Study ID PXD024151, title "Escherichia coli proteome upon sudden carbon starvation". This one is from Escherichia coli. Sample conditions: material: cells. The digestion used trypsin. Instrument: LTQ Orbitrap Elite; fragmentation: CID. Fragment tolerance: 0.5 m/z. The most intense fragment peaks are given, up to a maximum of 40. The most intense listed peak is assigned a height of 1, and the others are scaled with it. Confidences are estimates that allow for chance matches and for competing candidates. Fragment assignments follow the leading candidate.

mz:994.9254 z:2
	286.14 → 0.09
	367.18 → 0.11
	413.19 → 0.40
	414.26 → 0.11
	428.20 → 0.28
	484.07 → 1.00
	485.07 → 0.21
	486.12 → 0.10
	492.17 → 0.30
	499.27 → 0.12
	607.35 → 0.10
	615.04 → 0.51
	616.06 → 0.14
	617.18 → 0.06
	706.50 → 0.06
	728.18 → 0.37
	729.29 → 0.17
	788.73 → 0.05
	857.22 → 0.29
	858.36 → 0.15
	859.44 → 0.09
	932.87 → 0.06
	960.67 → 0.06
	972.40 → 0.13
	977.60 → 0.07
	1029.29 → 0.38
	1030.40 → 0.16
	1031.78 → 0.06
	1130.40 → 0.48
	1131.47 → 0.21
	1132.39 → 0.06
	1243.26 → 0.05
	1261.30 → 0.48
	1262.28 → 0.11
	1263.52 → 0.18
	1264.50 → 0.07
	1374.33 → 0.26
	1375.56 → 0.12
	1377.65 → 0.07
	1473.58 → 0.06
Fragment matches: 492.17 [y4], 607.35 [y5], 857.22 [y7], 972.40 [y8], 1029.29 [y9], 1130.40 [y10], 1261.30 [y11], 1374.33 [y12], 788.73 [y14^2], 413.19 [b4], 484.07 [b5], 615.04 [b6], 728.18 [b7], 1243.26 [y11-18], 414.26 [b4 iso1], 485.07 [b5 iso1], 616.06 [b6 iso1], 729.29 [b7 iso1], 858.36 [y7 iso1], 1030.40 [y9 iso1], 1131.47 [y10 iso1], 1262.28 [y11 iso1]
Matches: {"[Gln->pyro-Glu]-QSVDAMLMTGDSYDC[Carbamidomethyl]GKK": 0.99}
PTMs: cyclisation to pyroglutamate on the N-terminus and carbamidomethylation on C15
Formula: C81H129N21O31S3
Mass error: +1.9 ppm
Explained intensity: 78%
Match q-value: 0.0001
Observed mass: 1987.836 Da